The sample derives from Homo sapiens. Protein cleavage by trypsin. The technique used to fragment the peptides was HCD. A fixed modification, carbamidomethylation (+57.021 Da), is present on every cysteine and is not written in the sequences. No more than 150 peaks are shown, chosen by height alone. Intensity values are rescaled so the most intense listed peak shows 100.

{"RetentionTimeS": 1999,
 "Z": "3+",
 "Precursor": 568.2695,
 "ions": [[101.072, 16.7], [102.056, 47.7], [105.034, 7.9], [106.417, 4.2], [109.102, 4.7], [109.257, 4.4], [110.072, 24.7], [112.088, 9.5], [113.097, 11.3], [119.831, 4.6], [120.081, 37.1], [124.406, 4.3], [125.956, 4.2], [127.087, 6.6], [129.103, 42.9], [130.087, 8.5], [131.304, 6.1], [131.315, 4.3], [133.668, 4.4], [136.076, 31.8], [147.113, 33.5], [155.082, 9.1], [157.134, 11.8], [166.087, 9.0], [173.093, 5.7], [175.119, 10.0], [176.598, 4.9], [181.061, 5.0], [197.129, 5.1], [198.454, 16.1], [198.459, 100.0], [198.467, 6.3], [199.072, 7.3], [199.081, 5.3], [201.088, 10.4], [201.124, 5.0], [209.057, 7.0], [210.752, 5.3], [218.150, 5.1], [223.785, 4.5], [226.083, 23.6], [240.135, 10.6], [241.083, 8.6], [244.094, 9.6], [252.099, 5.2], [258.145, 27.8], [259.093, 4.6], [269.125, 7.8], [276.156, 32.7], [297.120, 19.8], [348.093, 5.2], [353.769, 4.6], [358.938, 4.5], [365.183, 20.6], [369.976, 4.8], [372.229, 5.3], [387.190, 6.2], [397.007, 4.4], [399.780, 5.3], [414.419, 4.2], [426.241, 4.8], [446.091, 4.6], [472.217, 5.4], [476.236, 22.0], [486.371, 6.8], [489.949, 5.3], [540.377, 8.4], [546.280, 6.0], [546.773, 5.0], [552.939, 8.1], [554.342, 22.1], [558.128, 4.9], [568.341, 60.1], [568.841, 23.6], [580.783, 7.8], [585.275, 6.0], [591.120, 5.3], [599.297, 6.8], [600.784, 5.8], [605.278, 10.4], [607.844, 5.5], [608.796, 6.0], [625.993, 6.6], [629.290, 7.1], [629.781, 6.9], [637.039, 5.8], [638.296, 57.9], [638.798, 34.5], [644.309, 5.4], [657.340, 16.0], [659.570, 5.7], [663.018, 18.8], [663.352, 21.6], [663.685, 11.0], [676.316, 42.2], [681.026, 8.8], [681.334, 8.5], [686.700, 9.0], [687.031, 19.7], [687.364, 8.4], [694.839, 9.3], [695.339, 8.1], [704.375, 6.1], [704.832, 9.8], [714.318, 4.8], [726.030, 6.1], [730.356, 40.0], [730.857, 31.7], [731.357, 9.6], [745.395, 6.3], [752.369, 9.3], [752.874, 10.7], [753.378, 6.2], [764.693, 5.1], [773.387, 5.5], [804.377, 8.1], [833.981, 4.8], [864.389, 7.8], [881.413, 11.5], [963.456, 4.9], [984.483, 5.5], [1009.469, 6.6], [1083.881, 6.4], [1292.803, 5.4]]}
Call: ENALDRAEQAEAEQ(+0.98)K
P(correct): 99%
Modifications: deamidation on Q14
Chemical formula: C68H111N21O30
Theoretical neutral mass: 1701.7806 Da
Backbone bonds with an ion: 10 of 14
From protein: Tropomyosin alpha-3 chain (TPM3, P06753)
Protein positions: 17-31
Organism: Homo sapiens
Observed mass: 1701.787 Da
Stretches of unproven order: E1-N2, R6-E8, A12-E13
Fragment matches: 101.072 (Imm-Q) | 102.056 (a1) | 112.088 (Imm-R-NH3) | 129.103 (y1-H2O) | 130.087 (y1-NH3) | 147.113 (y1) | 226.083 (b2-H2O) | 244.094 (b2) | 258.145 (y2-H2O) | 276.156 (y2) | 297.120 (b3-H2O) | 387.190 (y3-H2O) | 472.217 (internal-DRAE) | 476.236 (y4) | 580.783 (y10++) | 605.278 (y5) | 629.290 (y11-H2O++) | 629.781 (y11-NH3++) | 638.296 (y11++) | 638.798 (y11++ isotope) | 676.316 (y6) | 681.334 (b6-H2O) | 694.839 (y12++) | 695.339 (y12++ isotope) | 714.318 (b13++) | 730.356 (y13++) | 730.857 (y13++ isotope) | 731.357 (y13++ 2nd isotope) | 752.369 (b7-H2O) | 753.378 (b7-H2O isotope) | 804.377 (y7) | 881.413 (b8-H2O) | 1009.469 (b9-H2O)